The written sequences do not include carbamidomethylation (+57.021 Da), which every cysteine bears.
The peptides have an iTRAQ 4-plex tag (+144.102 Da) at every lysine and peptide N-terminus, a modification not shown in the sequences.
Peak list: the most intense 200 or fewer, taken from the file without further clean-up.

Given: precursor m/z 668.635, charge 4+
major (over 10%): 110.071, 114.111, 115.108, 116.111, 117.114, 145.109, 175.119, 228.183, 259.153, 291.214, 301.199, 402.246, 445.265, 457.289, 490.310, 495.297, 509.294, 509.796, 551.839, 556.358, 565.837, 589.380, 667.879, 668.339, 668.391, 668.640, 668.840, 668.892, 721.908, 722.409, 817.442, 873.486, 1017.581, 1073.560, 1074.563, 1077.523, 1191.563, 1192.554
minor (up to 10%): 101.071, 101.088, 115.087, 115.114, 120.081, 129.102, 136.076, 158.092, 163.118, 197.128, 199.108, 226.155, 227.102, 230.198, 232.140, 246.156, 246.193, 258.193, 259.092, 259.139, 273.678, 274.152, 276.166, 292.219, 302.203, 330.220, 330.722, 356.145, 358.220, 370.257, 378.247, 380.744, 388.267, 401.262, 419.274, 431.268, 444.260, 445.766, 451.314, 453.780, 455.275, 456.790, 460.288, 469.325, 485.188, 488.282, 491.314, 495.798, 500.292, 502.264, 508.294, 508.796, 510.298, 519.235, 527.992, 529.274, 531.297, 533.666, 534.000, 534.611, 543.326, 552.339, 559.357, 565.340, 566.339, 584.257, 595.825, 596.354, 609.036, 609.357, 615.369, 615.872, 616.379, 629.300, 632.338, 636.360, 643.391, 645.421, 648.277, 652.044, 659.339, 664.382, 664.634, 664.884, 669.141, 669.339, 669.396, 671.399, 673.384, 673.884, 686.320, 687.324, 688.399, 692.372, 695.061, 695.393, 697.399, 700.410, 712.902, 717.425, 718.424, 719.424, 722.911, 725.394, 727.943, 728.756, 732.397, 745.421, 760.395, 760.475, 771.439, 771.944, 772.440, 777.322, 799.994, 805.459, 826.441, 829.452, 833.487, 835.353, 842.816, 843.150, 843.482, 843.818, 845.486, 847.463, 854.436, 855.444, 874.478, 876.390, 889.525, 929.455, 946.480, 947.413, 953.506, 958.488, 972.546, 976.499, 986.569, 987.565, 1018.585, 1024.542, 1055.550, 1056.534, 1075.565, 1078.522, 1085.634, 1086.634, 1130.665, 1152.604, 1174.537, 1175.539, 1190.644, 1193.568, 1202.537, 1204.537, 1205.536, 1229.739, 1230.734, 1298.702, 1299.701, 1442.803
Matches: {"LTEKEQIVPKPEEEVAQK": "high, 99%"}
Molecular formula: C108[13C]12H203N27[15N]4O36 | Calculated monoisotopic mass: 2670.5291 Da | Intensity explained: 60% | Measured neutral mass: 2670.511 Da
Fragment annotation: 116.111 is reporter ion | 117.114 is reporter ion | 114.111 is reporter ion | 115.108 is reporter ion | 509.294 is b6++ | 291.214 is y1 | 145.109 is cleaved tag | 1073.560 is y8 | 490.310 is y3 | 668.892 is p++++ isotope | 565.837 is b7++ | 721.908 is y10++ | 509.796 is b6++ isotope | 402.246 is y2-NH3 | 445.265 is b5++ | 1074.563 is y8 isotope | 589.380 is y4 | 668.640 is p++++ | 1017.581 is b6 | 722.409 is y10++ isotope | 847.463 is y6 | 419.274 is y2 | 669.141 is p++++ 2nd isotope | 615.369 is b8++ | 370.257 is int(PK) | 380.744 is b4++ | 854.436 is int(PKPEEE) | 718.424 is y5 | 673.384 is y9++ | 485.188 is int(PEEE) | 258.193 is b1 | 566.339 is b7++ isotope | 401.262 is y2-H2O | 533.666 is b10+++ | 1130.665 is b7 | 616.379 is b8++ 2nd isotope | 230.198 is a1 | 500.292 is b6-H2O++ | 488.282 is b3 | 356.145 is int(PEE) | 771.439 is y11++ | 889.525 is b5 | 1442.803 is y10 | 615.872 is b8++ isotope | 101.071 is immonium Q | 1075.565 is y8 2nd isotope | 1018.585 is b6 isotope | 510.298 is b6++ 2nd isotope | 1229.739 is b8 | 460.288 is a3 | 609.036 is b12+++ | 115.114 is reporter ion | 227.102 is int(PE) | 725.394 is int(PKPEE) | 632.338 is int(TEKE) | 805.459 is y17+++ | 445.766 is b5++ isotope | 469.325 is int(VPK) | 491.314 is y3 isotope | 976.499 is y7 | 292.219 is y1 isotope | 652.044 is b13+++ | 1055.550 is y8-H2O | 596.354 is int(PKPE) | 199.108 is int(PE-CO) | 855.444 is int(PKPEEE) isotope | 664.382 is p-NH3++++ | 695.393 is b14+++ isotope | 771.944 is y11++ isotope | 719.424 is y5 isotope | 700.410 is y5-H2O | 1056.534 is y8-NH3 | 534.000 is b10+++ isotope | 695.061 is b14+++ | 712.902 is y10-H2O++ | 829.452 is y6-H2O | 722.911 is y10++ 2nd isotope | 259.092 is int(EE) | 958.488 is y7-H2O | 669.396 is p++++ 3rd isotope | 664.634 is p-NH3++++ isotope | 772.440 is y11++ 2nd isotope | 664.884 is p-NH3++++ 2nd isotope | 643.391 is int(KEQI) | 197.128 is int(VP) | 799.994 is b10++ | 1230.734 is b8 isotope | 673.884 is y9++ isotope | 584.257 is int(PEEEV) | 760.475 is b4 | 728.756 is y15+++

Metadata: This sample is of Mus musculus origin. Sample details: material: sperm; itraq mix: Cmtm4 knockout and wild type. The peptides result from digestion with trypsin. The data come from Q Exactive.